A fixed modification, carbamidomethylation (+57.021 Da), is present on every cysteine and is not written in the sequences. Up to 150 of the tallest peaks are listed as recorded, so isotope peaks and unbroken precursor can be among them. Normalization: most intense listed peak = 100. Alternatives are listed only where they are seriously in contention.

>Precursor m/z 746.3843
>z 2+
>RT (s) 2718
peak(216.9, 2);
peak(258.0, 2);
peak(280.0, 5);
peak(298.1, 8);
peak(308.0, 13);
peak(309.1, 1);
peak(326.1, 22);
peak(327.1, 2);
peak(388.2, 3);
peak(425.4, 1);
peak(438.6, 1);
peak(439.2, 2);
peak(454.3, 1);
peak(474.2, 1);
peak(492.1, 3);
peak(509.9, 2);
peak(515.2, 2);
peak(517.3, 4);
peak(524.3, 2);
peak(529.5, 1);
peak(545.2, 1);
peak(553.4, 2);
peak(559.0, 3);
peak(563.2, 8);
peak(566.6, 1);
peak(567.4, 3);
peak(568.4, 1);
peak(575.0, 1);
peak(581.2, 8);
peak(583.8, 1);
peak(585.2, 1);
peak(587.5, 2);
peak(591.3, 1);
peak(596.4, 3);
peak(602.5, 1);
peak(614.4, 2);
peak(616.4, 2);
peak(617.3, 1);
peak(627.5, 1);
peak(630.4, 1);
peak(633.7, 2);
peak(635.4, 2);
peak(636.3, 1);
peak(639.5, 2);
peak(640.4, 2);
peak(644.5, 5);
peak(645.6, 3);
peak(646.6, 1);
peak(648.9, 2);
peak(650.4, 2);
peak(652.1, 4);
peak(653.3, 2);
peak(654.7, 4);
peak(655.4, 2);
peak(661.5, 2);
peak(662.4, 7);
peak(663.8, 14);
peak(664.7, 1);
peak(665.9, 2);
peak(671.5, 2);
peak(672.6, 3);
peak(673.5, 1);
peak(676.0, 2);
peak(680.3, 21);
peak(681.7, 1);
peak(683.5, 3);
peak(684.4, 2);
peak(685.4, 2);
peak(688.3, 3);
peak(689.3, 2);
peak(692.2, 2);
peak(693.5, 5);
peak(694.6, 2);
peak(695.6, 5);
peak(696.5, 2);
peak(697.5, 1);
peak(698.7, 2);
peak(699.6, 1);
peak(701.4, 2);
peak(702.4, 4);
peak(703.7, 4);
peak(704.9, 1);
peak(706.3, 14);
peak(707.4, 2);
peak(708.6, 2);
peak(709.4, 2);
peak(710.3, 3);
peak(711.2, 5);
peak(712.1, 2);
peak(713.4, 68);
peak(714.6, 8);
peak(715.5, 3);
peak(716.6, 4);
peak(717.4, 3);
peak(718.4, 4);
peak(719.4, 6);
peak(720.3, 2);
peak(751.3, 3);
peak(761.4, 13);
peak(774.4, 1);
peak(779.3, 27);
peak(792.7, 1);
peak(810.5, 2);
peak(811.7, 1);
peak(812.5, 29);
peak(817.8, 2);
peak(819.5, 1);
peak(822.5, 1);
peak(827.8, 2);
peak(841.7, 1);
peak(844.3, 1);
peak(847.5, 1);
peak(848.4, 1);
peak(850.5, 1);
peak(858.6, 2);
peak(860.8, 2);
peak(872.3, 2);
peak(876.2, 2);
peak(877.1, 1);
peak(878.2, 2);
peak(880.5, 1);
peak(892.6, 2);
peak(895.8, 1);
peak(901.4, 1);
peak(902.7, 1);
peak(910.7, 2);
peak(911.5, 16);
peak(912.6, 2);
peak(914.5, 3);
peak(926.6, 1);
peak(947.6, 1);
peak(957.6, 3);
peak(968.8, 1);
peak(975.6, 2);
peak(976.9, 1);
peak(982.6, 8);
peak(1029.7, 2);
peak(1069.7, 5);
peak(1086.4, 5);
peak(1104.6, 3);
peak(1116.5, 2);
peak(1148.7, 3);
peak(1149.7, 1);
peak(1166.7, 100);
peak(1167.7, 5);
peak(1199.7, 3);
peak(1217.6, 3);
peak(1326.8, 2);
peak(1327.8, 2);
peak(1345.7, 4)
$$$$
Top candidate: [Formyl]-HCPSAVVPVELQK
Posterior probability: 85%
Competing matches: anything else (prob. 15%)
Precursor mass error: -0.7 ppm | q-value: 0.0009 | Taxon: Rattus norvegicus | Residues the ladder does not order: P8-V9
What each peak is: a2 (298.1), b2-H2O (308.0), b2 (326.1), y3 (388.2), y4 (517.3), b5-H2O (563.2), b5 (581.2), y12 2+ (663.8), b6 (680.3), y6 (713.4), y6 isotope (714.6), a7 (751.3), b7-H2O (761.4), b7 (779.3), y7 (812.5), y8 (911.5), y8 isotope (912.6), b9 (975.6), y9 (982.6), y10 (1069.7), b10-H2O (1086.4), b10 (1104.6), y11-H2O (1148.7), y11 (1166.7), y11 isotope (1167.7), b11 (1217.6), y12 (1326.8), y12 isotope (1327.8), b12 (1345.7)

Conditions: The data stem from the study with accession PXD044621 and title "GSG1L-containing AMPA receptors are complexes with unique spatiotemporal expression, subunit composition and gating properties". The sample was obtained from Rattus norvegicus. Recorded for this sample: material: brain membranes; extract: affinity purified protein complexes, in-gel tryptic digest. The digest was prepared with trypsin. Analysis was carried out on LTQ Orbitrap Elite. Expect fragment mass errors of up to 0.5 m/z.